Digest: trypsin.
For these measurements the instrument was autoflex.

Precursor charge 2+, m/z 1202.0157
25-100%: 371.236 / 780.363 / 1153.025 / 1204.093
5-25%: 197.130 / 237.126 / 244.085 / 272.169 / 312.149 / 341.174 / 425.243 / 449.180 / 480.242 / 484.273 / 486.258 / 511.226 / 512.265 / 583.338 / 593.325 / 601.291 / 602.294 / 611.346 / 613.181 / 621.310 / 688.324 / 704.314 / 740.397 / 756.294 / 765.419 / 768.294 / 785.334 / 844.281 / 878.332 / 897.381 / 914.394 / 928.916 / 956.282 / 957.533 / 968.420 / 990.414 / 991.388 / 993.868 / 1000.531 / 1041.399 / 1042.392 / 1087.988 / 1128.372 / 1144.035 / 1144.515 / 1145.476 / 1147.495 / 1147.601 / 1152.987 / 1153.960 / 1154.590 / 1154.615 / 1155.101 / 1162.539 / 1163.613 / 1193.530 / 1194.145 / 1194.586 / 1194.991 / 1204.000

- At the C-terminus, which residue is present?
  R, arginine.

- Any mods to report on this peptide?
  Yes. The peptide carries the following: phosphorylation on S15.

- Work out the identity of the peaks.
  272.169 [y2] | 371.236 [y3] | 486.258 [y4] | 601.291 [y5] | 768.294 [y6] | 1145.476 [y19^2] | 425.243 [b4] | 512.265 [b5] | 611.346 [b6] | 1000.531 [b9] | 1147.601 [b10] | 785.334 [y7-98] | 914.394 [y8-98] | 897.381 [y15-98^2] | 593.325 [b6-18] | 740.397 [b7-18] | 484.273 [a5] | 583.338 [a6] | 1153.025 [precursor-98^2] | 1193.530 [precursor-17^2]

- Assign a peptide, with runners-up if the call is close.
  LPVDSVFNKFEDEDS(+79.97)DDVPR (prob. 99%)

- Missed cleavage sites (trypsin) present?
  1 left uncut: after K9.

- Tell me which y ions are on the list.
  y2, y3, y4, y5, y6 and y19.

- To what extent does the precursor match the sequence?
  The expected m/z is 1202.0230, making the error -6.1 ppm.